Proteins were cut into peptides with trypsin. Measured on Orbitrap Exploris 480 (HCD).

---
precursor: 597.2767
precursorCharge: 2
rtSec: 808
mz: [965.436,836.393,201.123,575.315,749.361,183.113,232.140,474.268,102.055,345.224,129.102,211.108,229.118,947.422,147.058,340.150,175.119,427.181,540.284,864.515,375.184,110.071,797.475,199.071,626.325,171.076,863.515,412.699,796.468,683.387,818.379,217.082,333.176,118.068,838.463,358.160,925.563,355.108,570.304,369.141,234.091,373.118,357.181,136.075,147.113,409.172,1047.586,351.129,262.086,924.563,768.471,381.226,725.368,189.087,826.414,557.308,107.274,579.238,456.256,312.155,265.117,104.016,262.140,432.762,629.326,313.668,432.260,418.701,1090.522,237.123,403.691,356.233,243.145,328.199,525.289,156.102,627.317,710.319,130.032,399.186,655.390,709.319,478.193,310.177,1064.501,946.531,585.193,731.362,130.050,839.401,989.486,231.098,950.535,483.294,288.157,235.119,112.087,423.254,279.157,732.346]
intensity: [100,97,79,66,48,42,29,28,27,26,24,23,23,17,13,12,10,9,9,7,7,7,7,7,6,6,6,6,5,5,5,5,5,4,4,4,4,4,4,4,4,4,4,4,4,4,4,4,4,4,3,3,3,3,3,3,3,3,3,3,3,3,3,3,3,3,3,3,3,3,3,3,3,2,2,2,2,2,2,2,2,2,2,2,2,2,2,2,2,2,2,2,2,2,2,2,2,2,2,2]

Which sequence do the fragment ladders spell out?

The neutral mass is 1192.539 Da for the 2+ precursor at m/z 597.2767.

For the y series, read from the C-terminus and start from water plus a proton (19.018):
y1 175.119: +156.101 = R
y2 232.140: +57.021 = G
y3 345.224: +113.084 = L/I
y4 474.268: +129.044 = E
y5 575.315: +101.047 = T
y 749.361: +174.046 = perhaps A + C, or S + S (order unknown)
y 836.393: +87.032 = S
y 965.436: +129.043 = E
y 1064.501: +99.065 = V
Gap between the last y ion and the whole peptide (MH+): 129.05 = E

b ions in order from the N-terminus, measured from a proton (1.007):
b2 229.118: +228.111 = perhaps D + L/I, or E + V, or M + P (order unknown)
b3 358.160: +129.042 = E

Putting the steps together: EVES<gap 174.046>TELGR. This is not a full sequence. Read L as L or I.

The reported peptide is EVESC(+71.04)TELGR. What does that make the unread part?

The gap of 174.046 is C(+71.04), calculated 174.046.
Calculated mass 1192.539 Da; observed 1192.539 Da.

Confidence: fairly confident
Marked peaks:
y(8)+	965.436
y(7)+	836.393
a(2)+	201.123
y(5)+	575.315
y(6)+	749.361
y(2)+	232.140
y(4)+	474.268
a(1)+	102.055
y(3)+	345.224
b(2)-H2O+	211.108
b(2)+	229.118
y(8)-H2O+	947.422
b(3)-H2O+	340.150
y(1)+	175.119
b(4)-H2O+	427.181
y(6)++	375.184
internal ES-H2O	199.071
y(7)-H2O+	818.379
internal ES	217.082
b(3)+	358.160
internal SC(+71.04)-CO	234.091
internal SC(+71.04)	262.086
internal ES-CO	189.087
y(5)-H2O+	557.308
y(4)-H2O+	456.256
y(7)++	418.701
y(3)-NH3+	328.199
y(9)+	1064.501
internal TE	231.098
immonium R-NH3	112.087
y(5)-H2O++	279.157